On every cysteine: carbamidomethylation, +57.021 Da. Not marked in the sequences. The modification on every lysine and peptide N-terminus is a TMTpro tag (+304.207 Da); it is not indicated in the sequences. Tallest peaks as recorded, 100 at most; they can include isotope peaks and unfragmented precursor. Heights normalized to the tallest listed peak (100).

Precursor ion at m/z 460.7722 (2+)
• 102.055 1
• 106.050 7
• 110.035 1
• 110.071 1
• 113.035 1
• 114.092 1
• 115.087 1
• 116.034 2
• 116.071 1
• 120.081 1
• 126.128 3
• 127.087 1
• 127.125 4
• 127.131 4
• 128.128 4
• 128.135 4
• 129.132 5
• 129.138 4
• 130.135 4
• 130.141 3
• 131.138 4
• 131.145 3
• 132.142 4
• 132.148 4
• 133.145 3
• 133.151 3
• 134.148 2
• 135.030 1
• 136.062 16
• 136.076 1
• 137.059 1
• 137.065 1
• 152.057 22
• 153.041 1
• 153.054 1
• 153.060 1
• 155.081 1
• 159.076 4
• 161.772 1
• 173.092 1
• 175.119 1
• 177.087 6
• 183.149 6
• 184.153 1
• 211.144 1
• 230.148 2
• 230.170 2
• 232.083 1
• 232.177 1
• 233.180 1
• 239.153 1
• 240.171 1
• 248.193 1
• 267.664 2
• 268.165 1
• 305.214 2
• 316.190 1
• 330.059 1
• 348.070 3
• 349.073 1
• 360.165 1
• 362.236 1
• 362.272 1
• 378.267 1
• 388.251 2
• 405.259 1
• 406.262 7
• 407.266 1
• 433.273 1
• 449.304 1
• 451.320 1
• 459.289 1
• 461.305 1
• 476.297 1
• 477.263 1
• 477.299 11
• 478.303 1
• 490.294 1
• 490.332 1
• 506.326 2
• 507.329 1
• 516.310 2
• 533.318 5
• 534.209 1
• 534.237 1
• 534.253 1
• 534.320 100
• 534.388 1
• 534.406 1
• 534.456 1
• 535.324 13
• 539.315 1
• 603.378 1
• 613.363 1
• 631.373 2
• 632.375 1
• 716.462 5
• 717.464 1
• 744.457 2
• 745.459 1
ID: TAGPIAS [secure]
Formula: C34[13C]7H70N8[15N]2O13
Calculated monoisotopic mass: 919.5299 Da
Mass error: -0.1 ppm
Share of listed intensity explained: 70%
Bonds covered: 6 of 6
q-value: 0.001
Peak labels: 106.050 y(1) | 126.128 reporter | 127.087 GP-CO internal | 127.125 reporter | 127.131 reporter | 128.128 reporter | 128.135 reporter | 129.132 reporter | 129.138 reporter | 130.135 reporter | 130.141 reporter | 131.138 reporter | 131.145 reporter | 132.142 reporter | 132.148 reporter | 133.145 reporter | 133.151 reporter | 134.148 reporter | 155.081 GP internal | 159.076 y(2)-H2O | 177.087 y(2) | 183.149 PI-CO internal | 184.153 PI-CO internal isotope | 211.144 PI internal | 268.165 GPI internal | 305.214 intact tag | 378.267 a(1) | 406.262 b(1) | 407.266 b(1) isotope | 449.304 a(2) | 477.299 b(2) | 478.303 b(2) isotope | 506.326 a(3) | 507.329 a(3) isotope | 516.310 b(3)-H2O | 534.320 b(3) | 603.378 a(4) | 613.363 b(4)-H2O | 631.373 b(4) | 632.375 b(4) isotope | 716.462 a(5) | 717.464 a(5) isotope | 744.457 b(5) | 745.459 b(5) isotope

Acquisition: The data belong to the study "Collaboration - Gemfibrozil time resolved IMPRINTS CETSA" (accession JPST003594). This sample is of Homo sapiens origin. PC3 cells treated with gemfibrozil or DMSO, heat-challenged at several temperatures, soluble proteins digested, TMT16 labelled and pooled per temperature, fractionated offline, analysed on a Q Exactive. Experimental condition: strain: PC3; fraction: 5. The sample was digested using trypsin. Fragment spectra were generated by HCD and measured on Q Exactive.